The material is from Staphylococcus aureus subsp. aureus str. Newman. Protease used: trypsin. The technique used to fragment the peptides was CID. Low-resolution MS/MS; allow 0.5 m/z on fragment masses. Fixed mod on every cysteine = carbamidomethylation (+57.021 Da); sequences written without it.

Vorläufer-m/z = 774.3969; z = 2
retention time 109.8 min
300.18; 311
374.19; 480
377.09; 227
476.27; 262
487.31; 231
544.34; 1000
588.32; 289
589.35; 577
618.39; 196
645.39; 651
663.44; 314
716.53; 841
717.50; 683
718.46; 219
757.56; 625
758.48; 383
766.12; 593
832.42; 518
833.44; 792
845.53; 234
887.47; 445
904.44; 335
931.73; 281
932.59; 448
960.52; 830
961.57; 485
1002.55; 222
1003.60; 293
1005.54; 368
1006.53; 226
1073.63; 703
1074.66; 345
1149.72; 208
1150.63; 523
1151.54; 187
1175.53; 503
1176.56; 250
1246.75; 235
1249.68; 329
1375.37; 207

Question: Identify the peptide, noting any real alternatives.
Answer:
1) IWVFAVDEGNEIR | 0.99

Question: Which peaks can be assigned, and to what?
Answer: 588.32 = y5; 832.42 = y7; 1002.55 = y9; 1149.72 = y10; 300.18 = b2; 716.53 = b6; 960.52 = b8; 589.35 = a5; 961.57 = b8 iso1